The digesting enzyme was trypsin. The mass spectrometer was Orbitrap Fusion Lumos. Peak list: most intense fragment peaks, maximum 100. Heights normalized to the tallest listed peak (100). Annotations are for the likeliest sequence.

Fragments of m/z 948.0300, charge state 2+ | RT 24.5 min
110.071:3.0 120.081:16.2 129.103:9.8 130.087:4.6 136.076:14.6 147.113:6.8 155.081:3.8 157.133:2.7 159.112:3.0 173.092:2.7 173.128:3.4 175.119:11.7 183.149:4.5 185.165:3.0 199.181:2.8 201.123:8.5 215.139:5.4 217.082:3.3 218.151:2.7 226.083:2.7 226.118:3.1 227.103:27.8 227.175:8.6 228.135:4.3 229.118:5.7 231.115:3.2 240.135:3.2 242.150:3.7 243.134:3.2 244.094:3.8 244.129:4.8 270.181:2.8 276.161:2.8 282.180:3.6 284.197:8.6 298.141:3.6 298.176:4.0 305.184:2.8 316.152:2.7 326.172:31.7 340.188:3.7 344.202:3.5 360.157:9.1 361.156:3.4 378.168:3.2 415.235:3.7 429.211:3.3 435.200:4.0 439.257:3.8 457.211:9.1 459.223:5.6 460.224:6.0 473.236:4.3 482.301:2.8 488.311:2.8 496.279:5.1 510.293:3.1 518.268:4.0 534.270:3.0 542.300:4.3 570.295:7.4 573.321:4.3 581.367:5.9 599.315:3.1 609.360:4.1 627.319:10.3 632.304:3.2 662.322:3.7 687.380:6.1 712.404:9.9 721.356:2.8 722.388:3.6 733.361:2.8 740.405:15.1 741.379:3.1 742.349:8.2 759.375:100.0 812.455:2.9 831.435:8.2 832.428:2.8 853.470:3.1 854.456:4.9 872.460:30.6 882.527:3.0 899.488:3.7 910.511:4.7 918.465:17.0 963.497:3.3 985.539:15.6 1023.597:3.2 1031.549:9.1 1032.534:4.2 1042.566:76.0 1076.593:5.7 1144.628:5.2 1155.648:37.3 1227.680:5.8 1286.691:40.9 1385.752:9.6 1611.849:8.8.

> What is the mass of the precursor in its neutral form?
It is 1894.045 Da, since (m/z − 1.00728) × 2 gives that value.

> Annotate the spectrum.
155.081 (internal PG), 175.119 (y1+), 199.181 (internal LL-CO), 201.123 (internal EV-CO), 227.103 (internal PE), 227.175 (internal LL), 229.118 (internal EV), 231.115 (internal VM), 284.197 (b3+), 326.172 (internal PEV), 340.188 (internal LPE), 344.202 (internal VML), 360.157 (internal EVM), 415.235 (internal MLGL), 439.257 (internal LPEV), 457.211 (internal PEVM), 482.301 (a5+), 510.293 (b5+), 518.268 (y5+), 570.295 (internal PEVML), 581.367 (a6+), 609.360 (b6+), 627.319 (internal PEVMLG), 662.322 (y7+), 712.404 (a7+), 722.388 (b7-H2O+), 740.405 (b7+), 742.349 (y8-NH3+), 759.375 (y8+), 854.456 (y9-H2O+), 872.460 (y9+), 910.511 (b9+), 985.539 (y10+), 1023.597 (b10+), 1042.566 (y11+), 1155.648 (y12+), 1286.691 (y13+), 1385.752 (y14+), 1611.849 (y16+)

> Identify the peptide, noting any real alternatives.
  LGLPEVMLGLLPGSGGTQR | strong, 90%

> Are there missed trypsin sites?
None.